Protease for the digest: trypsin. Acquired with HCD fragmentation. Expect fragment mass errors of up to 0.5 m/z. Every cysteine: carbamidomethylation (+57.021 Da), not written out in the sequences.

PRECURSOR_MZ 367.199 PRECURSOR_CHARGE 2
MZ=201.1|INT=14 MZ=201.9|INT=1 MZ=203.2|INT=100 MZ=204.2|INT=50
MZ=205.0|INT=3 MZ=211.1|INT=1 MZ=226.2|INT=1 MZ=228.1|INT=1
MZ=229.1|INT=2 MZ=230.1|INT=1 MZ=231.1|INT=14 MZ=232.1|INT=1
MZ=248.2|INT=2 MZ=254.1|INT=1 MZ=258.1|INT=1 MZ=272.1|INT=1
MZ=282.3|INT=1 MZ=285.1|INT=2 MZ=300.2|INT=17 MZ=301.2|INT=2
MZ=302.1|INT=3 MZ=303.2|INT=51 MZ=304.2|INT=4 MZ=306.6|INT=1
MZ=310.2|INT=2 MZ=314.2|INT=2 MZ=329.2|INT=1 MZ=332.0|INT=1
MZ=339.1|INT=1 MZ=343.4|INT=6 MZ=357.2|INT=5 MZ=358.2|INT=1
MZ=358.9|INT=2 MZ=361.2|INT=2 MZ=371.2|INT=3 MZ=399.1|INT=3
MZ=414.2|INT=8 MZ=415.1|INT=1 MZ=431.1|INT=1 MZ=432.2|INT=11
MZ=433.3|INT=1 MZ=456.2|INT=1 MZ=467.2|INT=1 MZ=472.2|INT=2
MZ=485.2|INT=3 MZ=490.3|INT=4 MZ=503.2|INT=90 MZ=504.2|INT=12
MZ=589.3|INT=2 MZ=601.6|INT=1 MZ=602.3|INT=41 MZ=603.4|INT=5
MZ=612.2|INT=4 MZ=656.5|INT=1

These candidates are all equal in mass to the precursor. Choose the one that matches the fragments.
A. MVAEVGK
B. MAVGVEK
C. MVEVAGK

Chosen: A (MVAEVGK).

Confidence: confident
Fragment assignments:
m/z 204.2: y(2)
m/z 303.2: y(3)
m/z 432.2: y(4)
m/z 503.2: y(5)
m/z 602.3: y(6)
m/z 231.1: b(2)
m/z 302.1: b(3)
m/z 414.2: y(4)-18
m/z 203.2: a(2)
m/z 415.1: y(4)-18 iso1
m/z 433.3: y(4) iso1
m/z 504.2: y(5) iso1
m/z 603.4: y(6) iso1